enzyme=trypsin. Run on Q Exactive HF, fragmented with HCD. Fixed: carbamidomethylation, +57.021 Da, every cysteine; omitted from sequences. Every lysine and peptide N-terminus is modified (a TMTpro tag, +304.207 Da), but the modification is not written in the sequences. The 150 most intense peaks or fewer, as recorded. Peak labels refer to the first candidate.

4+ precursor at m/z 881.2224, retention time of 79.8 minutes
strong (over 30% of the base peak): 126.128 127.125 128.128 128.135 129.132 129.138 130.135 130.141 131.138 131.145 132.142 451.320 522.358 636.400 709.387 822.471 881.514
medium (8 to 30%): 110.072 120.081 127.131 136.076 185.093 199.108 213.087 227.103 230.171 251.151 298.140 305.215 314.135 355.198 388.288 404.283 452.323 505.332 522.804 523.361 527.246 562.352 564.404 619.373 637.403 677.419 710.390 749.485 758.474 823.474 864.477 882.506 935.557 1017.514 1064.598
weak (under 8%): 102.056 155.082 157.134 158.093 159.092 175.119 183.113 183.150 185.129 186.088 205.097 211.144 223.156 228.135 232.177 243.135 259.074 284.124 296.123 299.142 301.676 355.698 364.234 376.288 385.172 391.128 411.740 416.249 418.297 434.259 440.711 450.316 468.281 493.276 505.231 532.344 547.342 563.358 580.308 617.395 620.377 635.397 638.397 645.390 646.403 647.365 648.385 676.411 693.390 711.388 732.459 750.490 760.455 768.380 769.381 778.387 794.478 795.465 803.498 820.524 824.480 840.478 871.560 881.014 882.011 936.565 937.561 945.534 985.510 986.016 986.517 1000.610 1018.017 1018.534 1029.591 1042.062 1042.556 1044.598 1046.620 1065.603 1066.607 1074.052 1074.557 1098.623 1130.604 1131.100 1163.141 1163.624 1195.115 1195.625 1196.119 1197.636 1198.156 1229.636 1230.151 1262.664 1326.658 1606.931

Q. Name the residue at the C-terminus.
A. Lysine, symbol K.

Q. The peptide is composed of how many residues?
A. Residue count: 26.

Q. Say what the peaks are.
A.
102.056	immonium E
110.072	immonium H
126.128	reporter ion
127.125	reporter ion
127.131	reporter ion
128.128	reporter ion
128.135	reporter ion
129.132	reporter ion
129.138	reporter ion
130.135	reporter ion
130.141	reporter ion
131.138	reporter ion
131.145	reporter ion
132.142	reporter ion
157.134	int AL-CO
158.093	int NA-CO
185.093	int SP
185.129	int AL
186.088	int NA
199.108	int PE-CO
223.156	int LH-CO
227.103	int PE
228.135	int LN
243.135	int LE
251.151	int LH
296.123	int ESP-H2O
298.140	int PEA
299.142	int PEA isotope
305.215	whole tag
314.135	int ESP
364.234	int LHL
376.288	a1
385.172	int SPEA
391.128	int M[+15.9949]DQ
404.283	b1
451.320	y1
452.323	y1 isotope
493.276	int HLLE
505.332	b2
522.358	y2
523.361	y2 isotope
562.352	b3
563.358	b3 isotope
619.373	y3-NH3
620.377	y3-NH3 isotope
636.400	y3
637.403	y3 isotope
645.390	b4-CH4SO
709.387	b4
710.390	b4 isotope
711.388	b4 2nd isotope
732.459	y4-NH3
749.485	y4
750.490	y4 isotope
758.474	b5-CH4SO
794.478	a5
803.498	y5-NH3
820.524	y5
822.471	b5
823.474	b5 isotope
824.480	b5 2nd isotope
871.560	b6-CH4SO
935.557	b6
936.565	b6 isotope
937.561	b6 2nd isotope
1017.514	b15++
1018.017	b15++ isotope
1029.591	y7-NH3
1046.620	y7
1064.598	b7
1065.603	b7 isotope
1066.607	b7 2nd isotope
1074.052	b16++
1074.557	b16++ isotope
1098.623	y17++
1130.604	b17++
1131.100	b17++ isotope
1195.115	b18++
1195.625	b18++ isotope
1196.119	b18++ 2nd isotope
1229.636	y19++
1262.664	b9-CH4SO
1326.658	b9

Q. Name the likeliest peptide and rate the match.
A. VTGM[+15.9949]LLEM[+15.9949]DQTEVLHLLESPEALNAK 0.99

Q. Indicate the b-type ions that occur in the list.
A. b1, b2, b3, b4, b5, b6, b7, b9, b15, b16, b17 and b18.